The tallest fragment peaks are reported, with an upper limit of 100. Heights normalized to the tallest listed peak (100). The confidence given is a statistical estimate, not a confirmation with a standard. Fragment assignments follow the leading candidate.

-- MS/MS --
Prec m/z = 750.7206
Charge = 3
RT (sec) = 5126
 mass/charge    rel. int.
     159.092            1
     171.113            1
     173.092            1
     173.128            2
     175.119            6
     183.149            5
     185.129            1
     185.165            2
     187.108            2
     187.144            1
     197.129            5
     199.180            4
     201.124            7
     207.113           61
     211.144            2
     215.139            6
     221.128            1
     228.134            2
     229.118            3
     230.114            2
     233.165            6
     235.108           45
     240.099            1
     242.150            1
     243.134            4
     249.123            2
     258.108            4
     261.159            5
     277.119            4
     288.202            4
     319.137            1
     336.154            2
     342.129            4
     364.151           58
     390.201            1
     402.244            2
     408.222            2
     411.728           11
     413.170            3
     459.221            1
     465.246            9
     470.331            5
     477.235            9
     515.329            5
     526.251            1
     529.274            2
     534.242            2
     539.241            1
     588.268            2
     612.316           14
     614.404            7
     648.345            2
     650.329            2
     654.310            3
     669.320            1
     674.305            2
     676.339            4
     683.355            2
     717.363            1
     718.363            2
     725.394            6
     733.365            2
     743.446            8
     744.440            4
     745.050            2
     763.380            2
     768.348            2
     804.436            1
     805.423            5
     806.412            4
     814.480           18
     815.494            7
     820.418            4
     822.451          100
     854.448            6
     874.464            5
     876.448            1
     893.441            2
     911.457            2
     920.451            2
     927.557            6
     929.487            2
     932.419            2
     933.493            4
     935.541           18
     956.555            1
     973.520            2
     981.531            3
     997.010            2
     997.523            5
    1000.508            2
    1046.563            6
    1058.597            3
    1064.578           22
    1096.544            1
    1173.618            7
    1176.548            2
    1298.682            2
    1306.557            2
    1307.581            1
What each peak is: 175.119 is y1+ +R; 288.202 is y2+ +L; 402.244 is y3+ +N; 515.329 is y4+ +I; 614.404 is y5+ +V; 743.446 is y6+ +E; 814.480 is y7+ +A; 927.557 is y8+ +L; 1058.597 is y9+ +M; 1173.618 is y10+ +D; 854.448 is y14++; 997.010 is y17++ +TAL; 258.108 is b2+ +QE; 240.099 is b2-H2O+; 342.129 is b3-NH3+; 413.170 is b4-NH3+; 526.251 is b5-NH3+; 654.310 is b6-H2O+; 768.348 is b7-H2O+; 588.268 is b10-NH3++; 1306.557 is b11-NH3+; 230.114 is a2+; 745.050 is precursor-NH3+++
Best hit: QETALENYKDMLAEVINLR
Match probability: 0.99
Modified residues: none | Molecular formula: C97H160N26O33S | Intensity explained: 16% | Bond coverage: 12 of 18 | Measured neutral mass: 2249.140 Da

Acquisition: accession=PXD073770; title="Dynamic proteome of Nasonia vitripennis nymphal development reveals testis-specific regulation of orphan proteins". In terms of species, the sample is from Nasonia vitripennis. Digested with trypsin. Acquisition instrument: Q Exactive HF.